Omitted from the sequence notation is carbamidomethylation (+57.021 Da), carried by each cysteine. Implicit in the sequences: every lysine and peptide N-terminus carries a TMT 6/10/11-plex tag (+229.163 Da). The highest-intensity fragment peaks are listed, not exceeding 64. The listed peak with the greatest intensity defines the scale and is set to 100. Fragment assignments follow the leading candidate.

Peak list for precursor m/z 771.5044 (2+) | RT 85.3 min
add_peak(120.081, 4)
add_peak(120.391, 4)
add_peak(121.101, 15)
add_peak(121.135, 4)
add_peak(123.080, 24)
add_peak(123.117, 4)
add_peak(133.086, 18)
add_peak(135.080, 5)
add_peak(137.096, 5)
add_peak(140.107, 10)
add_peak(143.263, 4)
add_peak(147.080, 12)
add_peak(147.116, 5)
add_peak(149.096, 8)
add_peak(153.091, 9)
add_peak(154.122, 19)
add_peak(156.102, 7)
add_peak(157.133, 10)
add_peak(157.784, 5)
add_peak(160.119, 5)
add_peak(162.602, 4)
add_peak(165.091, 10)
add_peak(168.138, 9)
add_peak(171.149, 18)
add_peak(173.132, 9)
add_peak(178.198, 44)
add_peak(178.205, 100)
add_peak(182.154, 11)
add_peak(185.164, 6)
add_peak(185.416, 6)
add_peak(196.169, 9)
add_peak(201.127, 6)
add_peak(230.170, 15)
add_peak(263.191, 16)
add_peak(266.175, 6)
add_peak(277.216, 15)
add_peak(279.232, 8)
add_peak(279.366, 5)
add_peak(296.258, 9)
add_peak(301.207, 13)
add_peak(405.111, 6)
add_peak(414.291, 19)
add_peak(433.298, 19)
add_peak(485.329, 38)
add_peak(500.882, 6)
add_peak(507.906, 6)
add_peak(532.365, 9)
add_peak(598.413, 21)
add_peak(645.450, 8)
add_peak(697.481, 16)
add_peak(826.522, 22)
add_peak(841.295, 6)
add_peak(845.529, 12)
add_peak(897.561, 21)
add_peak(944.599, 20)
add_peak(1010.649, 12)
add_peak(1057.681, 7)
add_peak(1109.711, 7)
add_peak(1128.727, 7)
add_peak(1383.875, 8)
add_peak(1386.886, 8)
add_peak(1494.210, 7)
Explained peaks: tag ion at 230.170, b_1 at 301.207, b_2 at 414.291, y_2 at 433.298, b_3 at 485.329, y_3 at 532.365, b_4 at 598.413, y_4 at 645.450, b_5 at 697.481, b_6 at 826.522, y_6 at 845.529, b_7 at 897.561, y_7 at 944.599, b_8 at 1010.649, y_8 at 1057.681, b_9 at 1109.711, y_9 at 1128.727
Likeliest peptide: ALAIVEALVGK
Chance of being right: 0.99
Modified residues: only the fixed ones; Formula: C66[13C]8H130N14[15N]2O18; Precursor mass error: -1.0 ppm; Explained intensity: 34%; Bonds covered: 9 of 10; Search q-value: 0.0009; Protein: Parkinson disease protein 7 homolog (Park7, Q99LX0); Protein positions: 165-175; Protein's organism: Mus musculus

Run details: Organism of origin: Mus musculus. The sample: run type: fraction series; material: liver; genotype: Hlcs floxed; time: 24 h fasted; tmt mix: eGFP-injected control and iCre-injected Hlcs liver knockout; fraction: 24. The peptides come from proteins digested with trypsin. Mass spectrometer Orbitrap Fusion Lumos, fragmentation HCD.